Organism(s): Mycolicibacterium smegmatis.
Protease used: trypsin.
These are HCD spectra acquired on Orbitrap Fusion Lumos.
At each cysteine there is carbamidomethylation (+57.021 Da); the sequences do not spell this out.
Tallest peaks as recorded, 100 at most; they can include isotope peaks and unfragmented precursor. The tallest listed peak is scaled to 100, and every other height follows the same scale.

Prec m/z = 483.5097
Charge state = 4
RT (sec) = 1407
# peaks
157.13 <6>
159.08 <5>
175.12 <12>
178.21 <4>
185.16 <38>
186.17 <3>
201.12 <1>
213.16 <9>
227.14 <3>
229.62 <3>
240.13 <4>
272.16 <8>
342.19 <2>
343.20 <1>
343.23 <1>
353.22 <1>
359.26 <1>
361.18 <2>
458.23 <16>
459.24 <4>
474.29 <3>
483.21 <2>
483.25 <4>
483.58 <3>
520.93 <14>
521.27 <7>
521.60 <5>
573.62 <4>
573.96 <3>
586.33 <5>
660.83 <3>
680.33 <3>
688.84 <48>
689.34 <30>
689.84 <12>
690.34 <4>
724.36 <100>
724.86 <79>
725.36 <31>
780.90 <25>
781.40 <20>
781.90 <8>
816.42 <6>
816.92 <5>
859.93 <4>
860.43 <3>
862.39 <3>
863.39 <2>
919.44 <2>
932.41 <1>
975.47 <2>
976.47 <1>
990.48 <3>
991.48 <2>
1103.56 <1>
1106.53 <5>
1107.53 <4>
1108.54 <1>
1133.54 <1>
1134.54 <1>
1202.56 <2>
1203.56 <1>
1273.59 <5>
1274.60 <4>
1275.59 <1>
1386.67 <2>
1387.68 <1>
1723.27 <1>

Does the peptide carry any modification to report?
No, none to report.

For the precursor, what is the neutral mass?
It is 1930.010 Da, since (m/z − 1.00728) × 4 gives that value.

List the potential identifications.
LVSAIAGGRPMYEKPADR [99%]

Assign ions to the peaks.
y1 (175.12), y3 (361.18), y4 (458.23), y4++ (229.62), y5 (586.33), y9 (1106.53), y12++ (688.84), y13++ (724.36), y14++ (780.90), y14+++ (520.93), y15++ (816.42), y16++ (859.93), y16+++ (573.62), b2 (213.16), y12-NH3++ (680.33), b4-H2O (353.22), a2 (185.16), int. SA (159.08), int. SAI (272.16), int. AGGR (342.19), int. SAIA (343.20), a2 M+1 (186.17), y4 M+1 (459.24), y14+++ M+1 (521.27), y14+++ M+2 (521.60), y16+++ M+1 (573.96), y12++ M+1 (689.34), y12++ M+2 (689.84), y12++ M+3 (690.34), y13++ M+1 (724.86), y13++ M+2 (725.36), y14++ M+1 (781.40), y14++ M+2 (781.90), y15++ M+1 (816.92), y16++ M+1 (860.43), y9 M+1 (1107.53), y9 M+2 (1108.54)

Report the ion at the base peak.
m/z 724.36 is assigned as y13++, that is, the last 13 residues (AGGRPMYEKPADR), charge 2+.